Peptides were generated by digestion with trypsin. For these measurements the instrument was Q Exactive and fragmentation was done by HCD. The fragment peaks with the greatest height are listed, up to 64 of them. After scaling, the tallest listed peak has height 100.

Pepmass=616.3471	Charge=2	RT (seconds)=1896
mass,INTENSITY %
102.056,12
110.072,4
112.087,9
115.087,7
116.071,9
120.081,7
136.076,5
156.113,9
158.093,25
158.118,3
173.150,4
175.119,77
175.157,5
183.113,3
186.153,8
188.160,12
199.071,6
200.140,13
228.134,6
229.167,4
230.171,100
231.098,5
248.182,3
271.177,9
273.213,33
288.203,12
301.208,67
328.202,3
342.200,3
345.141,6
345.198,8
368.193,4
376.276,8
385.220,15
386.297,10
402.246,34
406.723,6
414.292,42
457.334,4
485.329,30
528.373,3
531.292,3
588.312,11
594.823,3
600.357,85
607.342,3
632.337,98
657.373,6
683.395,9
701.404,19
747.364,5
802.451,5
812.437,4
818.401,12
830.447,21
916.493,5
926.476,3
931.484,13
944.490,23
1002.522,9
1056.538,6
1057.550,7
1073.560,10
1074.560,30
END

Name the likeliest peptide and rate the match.
(+229.16)-ALADTENLR
Confidence in the match: almost certain

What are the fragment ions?
- 230.171: intact tag
- 632.337: y5
- 600.357: b4
- 175.119: y1
- 301.208: b1
- 414.292: b2
- 402.246: y3
- 273.213: a1
- 485.329: b3
- 158.093: y1-NH3
- 944.490: b7
- 830.447: b6
- 701.404: b5
- 385.220: y3-NH3
- 200.140: int. NL-CO
- 931.484: y8
- 102.056: Imm-E
- 288.203: y2
- 818.401: y7
- 386.297: a2
- 271.177: y2-NH3
- 112.087: Imm-R-NH3
- 683.395: b5-H2O
- 345.141: int. TEN
- 228.134: int. NL
- 802.451: a6
- 747.364: y6
- 231.098: int. TE
- 916.493: a7
- 812.437: b6-H2O
- 457.334: a3
- 607.342: parent-H2O^2
- 926.476: b7-H2O
- 531.292: y4

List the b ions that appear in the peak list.
b1, b2, b3, b4, b5, b6 and b7.

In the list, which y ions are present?
y1, y2, y3, y4, y5, y6, y7 and y8.

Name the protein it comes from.
GrpE protein homolog 1, mitochondrial (Grpel1, Q99LP6), residues 81 to 89.